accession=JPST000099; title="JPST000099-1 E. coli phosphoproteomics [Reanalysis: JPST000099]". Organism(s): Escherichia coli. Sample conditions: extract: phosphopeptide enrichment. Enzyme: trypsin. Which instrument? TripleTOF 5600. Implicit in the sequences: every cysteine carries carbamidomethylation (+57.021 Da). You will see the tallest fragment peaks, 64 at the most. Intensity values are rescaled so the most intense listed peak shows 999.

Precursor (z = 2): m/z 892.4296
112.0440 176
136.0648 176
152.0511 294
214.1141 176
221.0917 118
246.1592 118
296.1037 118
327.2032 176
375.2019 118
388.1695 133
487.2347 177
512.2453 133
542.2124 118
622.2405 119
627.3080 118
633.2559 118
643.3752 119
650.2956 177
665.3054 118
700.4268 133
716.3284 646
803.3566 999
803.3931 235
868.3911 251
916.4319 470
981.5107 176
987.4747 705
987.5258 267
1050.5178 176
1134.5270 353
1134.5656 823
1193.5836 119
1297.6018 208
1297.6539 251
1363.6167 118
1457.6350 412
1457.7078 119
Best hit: VNICYFALSPEDEAR (firm, 99%)
Calculated monoisotopic mass: 1782.8247 Da | Precursor error: +11.2 ppm | Share of listed intensity explained: 55% | Cleavages seen: 9 of 14 | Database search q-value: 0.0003 | Order not fixed by the main ion series: V1-I3, P10-D12, A14-R15
Ions assigned:
246.1592 → y(2)+
375.2019 → y(3)+
716.3284 → y(6)+
803.3566 → y(7)+
916.4319 → y(8)+
987.4747 → y(9)+
1134.5270 → y(10)+
1297.6018 → y(11)+
1457.6350 → y(12)+
327.2032 → b(3)+
487.2347 → b(4)+
650.2956 → b(5)+
868.3911 → b(7)+
1050.5178 → b(9)-H2O+
542.2124 → internal PEDEA